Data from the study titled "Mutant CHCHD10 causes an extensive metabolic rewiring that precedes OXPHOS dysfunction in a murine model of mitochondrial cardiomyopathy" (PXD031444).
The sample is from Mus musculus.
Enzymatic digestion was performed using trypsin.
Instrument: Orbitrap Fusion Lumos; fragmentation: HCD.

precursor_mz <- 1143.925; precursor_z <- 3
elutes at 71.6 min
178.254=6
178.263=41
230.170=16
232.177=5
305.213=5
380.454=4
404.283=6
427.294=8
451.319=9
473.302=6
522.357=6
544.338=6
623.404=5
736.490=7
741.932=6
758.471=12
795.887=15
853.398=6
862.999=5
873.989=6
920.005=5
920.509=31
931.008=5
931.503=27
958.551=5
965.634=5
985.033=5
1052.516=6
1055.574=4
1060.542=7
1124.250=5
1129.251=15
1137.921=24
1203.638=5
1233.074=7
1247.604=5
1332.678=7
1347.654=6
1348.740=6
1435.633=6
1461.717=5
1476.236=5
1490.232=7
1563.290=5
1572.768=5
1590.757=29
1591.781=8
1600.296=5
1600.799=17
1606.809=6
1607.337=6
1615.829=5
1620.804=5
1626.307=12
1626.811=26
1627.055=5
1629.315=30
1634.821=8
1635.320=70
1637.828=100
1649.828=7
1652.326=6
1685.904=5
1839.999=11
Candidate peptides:
1) (+304.21)-VK(+304.21)EMTERLEDEEEMNAELTAK(+304.21) plus a sodium ion in place of a proton (+21.982 Da), site not determined - strong, 90%
Precursor neutral mass: 3428.753 Da
Peak assignments: 451.319 is y1 | 522.357 is y2 | 623.404 is y3 | 736.490 is y4 | 958.551 is y6 | 1203.638 is y8 | 1332.678 is y9 | 1461.717 is y10 | 1590.757 is y11 | 795.887 is y11++ | 853.398 is y12++ | 1052.516 is y15++ | 1233.074 is y18++ | 404.283 is b1 | 965.634 is b3 | 741.932 is b7++ | 862.999 is b9++ | 1839.999 is b10 | 920.509 is b10++ | 985.033 is b11++ | 1347.654 is b17++ | 1490.232 is b20++ | 1055.574 is y7-NH3 | 1572.768 is y11-H2O | 1137.921 is parent-H2O+++ | 305.213 is tag ion